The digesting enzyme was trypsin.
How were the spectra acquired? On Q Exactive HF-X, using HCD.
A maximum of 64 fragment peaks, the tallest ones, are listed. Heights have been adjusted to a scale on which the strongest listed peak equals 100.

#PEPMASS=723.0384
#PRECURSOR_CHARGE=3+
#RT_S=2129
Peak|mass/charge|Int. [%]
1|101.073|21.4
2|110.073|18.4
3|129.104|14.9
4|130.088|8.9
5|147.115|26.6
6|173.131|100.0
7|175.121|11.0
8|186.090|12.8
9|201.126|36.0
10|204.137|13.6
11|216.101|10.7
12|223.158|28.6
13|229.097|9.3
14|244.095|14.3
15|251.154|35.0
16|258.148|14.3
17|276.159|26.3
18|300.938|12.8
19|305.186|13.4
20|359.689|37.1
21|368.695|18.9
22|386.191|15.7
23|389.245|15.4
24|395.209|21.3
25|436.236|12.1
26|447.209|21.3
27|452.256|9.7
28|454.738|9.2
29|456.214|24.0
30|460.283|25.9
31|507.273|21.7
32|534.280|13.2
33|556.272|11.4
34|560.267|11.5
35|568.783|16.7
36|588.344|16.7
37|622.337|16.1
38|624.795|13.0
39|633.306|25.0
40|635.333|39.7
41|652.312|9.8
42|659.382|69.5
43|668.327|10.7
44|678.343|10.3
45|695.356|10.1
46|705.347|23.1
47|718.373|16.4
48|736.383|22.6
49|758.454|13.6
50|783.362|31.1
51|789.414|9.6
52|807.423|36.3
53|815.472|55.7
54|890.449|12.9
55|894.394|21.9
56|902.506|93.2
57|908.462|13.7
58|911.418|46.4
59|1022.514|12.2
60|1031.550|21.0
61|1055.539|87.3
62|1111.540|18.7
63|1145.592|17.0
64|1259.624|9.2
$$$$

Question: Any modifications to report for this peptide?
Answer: No modification to report.

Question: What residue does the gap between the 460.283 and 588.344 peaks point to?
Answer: A gap of 128.061 fits glutamine (Q), residue mass 128.059.

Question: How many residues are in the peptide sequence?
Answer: It has 21 residues.

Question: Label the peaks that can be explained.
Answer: 902.506 y9, 659.382 y6, 815.472 y8, 635.333 b6, 359.689 b7-H2O(2+), 807.423 b8, 251.154 b2, 223.158 a2, 147.115 y1, 276.159 y2, 460.283 y4, 633.306 b12(2+), 736.383 b7, 507.273 b5, 101.073 immonium Q, 395.209 b8-H2O(2+), 1031.550 y10, 368.695 b7(2+), 110.073 immonium H, 1145.592 y11, 568.783 b11(2+), 588.344 y5, 718.373 b7-H2O, 389.245 y3, 129.104 y1-H2O, 258.148 y2-H2O, 244.095 int NE, 908.462 b9, 758.454 y7, 624.795 b12-NH3(2+), 186.090 int AN, 1022.514 b10, 436.236 b4, 560.267 b11-NH3(2+), 216.101 int TN, 789.414 b8-H2O, 229.097 int NN, 454.738 b9(2+), 130.088 y1-NH3

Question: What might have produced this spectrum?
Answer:
- HIANAQTATNNESGVAQAIEK (0.99)

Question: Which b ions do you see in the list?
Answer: b2, b4, b5, b6, b7, b8, b9, b10, b11 and b12.